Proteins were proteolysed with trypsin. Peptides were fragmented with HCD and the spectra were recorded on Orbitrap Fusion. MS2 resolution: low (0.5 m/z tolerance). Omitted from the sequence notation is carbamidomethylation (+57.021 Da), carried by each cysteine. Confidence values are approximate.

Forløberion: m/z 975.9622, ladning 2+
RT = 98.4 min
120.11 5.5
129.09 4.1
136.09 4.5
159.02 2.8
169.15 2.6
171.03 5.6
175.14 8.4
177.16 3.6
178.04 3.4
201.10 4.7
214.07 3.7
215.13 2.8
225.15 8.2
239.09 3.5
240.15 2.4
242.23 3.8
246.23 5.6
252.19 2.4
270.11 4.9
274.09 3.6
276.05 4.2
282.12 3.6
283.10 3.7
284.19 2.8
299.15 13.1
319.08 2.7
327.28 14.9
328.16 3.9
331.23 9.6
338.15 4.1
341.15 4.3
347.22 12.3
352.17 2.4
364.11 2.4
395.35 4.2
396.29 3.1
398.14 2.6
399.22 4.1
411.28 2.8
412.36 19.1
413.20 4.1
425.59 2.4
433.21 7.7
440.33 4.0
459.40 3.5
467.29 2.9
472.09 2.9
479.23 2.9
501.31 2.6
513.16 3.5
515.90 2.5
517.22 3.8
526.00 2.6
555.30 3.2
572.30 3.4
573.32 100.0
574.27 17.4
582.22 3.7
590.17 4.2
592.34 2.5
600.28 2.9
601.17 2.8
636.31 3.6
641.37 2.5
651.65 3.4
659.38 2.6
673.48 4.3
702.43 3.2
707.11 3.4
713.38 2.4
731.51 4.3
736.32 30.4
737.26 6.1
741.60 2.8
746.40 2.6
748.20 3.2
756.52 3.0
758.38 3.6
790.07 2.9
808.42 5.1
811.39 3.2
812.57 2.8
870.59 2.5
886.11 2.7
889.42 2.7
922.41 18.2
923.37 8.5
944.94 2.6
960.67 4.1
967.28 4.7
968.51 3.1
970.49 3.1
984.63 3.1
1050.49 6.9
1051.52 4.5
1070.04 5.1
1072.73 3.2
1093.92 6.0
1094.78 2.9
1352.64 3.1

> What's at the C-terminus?
R = arginine.

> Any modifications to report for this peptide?
No modification to report.

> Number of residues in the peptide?
Its length is 16 residues.

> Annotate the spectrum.
136.09 imm. Y; 159.02 imm. W; 171.03 b2; 175.14 y1; 242.23 a3; 246.23 y2; 252.19 b3-H2O; 270.11 b3; 299.15 a4; 327.28 b4; 347.22 y3; 412.36 a5; 440.33 b5; 555.30 y5-H2O; 572.30 a6; 573.32 y5; 574.27 y5 13C; 582.22 b6-H2O; 600.28 b6; 736.32 y6; 737.26 y6 13C; 758.38 a7; 922.41 y7; 923.37 y7 13C; 1050.49 y8; 1051.52 y8 13C

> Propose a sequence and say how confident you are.
1. LGVGICWDQWYPETAR (prob. 99%)

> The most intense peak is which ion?
Peak m/z 573.32 -> y5: the last 5 residues (PETAR), charge 1+.